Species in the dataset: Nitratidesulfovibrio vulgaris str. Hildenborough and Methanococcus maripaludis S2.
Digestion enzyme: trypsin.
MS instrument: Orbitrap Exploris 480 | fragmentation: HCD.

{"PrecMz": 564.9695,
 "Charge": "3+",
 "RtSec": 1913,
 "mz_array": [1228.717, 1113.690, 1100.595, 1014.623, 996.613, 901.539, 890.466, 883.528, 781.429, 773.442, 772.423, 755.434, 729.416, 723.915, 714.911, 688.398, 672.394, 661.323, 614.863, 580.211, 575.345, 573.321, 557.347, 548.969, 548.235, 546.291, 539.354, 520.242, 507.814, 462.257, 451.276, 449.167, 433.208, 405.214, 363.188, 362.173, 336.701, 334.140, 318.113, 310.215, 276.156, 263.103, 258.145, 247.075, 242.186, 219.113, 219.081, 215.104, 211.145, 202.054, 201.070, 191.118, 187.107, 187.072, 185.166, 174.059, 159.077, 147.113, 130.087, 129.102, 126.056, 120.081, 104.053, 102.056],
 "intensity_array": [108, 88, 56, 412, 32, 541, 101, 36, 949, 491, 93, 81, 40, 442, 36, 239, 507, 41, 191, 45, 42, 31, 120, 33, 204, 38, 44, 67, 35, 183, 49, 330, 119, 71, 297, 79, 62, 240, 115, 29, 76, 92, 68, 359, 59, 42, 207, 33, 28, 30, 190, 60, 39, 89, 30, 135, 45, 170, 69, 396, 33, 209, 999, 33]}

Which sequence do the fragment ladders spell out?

The precursor sits at m/z 564.9695 with charge 3+, so the neutral mass is 1691.887 Da.

y-ion series, C-terminus onward, starting at 19.018 (water plus a proton):
y1 147.113: +128.095 = K
y2 276.156: +129.043 = E
y3 363.188: +87.032 = S
y4 462.257: +99.069 = V
y5 575.345: +113.088 = L/I
y6 672.394: +97.049 = P
y7 773.442: +101.048 = T
y8 901.539: +128.097 = K
y9 1014.623: +113.084 = L/I
y10 1113.690: +99.067 = V
y11 1228.717: +115.027 = D
From the final y ion to the full peptide (MH+): 464.18 = a gap of unknown composition

b series, N-terminal residue first, counted from a proton (1.007):
b2 247.075: +246.068 = maybe D + M; order not shown
b3 318.113: +71.038 = A
b5 580.211: +262.098 = maybe D + F, or M + M; order not shown

Across the two ladders, b 318.113 to the complement of y 1228.717: 147.07 = F

The steps fix <246.068>AFDVLKTPLVSEK, where a mass stands for residues that they leave open. Any L could be I.

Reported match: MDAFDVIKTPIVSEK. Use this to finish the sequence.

MD accounts for the 246.068 gap (calc. 246.067).
The whole peptide comes to 1691.880 Da, against 1691.887 measured.

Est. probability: 0.99
Annotated peaks:
mz,ion
104.053,immonium M
781.429,y14(2+)
901.539,y8
672.394,y6
773.442,y7
723.915,y13(2+)
1014.623,y9
129.102,y1-18
247.075,b2
449.167,int DAFD
363.188,y3
334.140,int DAF
688.398,y12(2+)
120.081,immonium F
219.081,a2
614.863,y11(2+)
462.257,y4
147.113,y1
557.347,y10(2+)
433.208,int AFDV
318.113,b3
1228.717,y11
772.423,y14-18(2+)
263.103,int FD
187.072,int DA
1113.690,y10
755.434,y7-18
362.173,int FDV
276.156,y2
130.087,y1-17
258.145,y2-18
336.701,y6(2+)
191.118,int AF-28
242.186,int IK
451.276,y8(2+)
580.211,b5
159.077,int DA-28
575.345,y5
219.113,int AF
187.107,int VS
883.528,y8-18
714.911,y13-18(2+)
507.814,y9(2+)
102.056,immonium E
215.104,int DV
996.613,y9-18
310.215,int PIV
211.145,int PI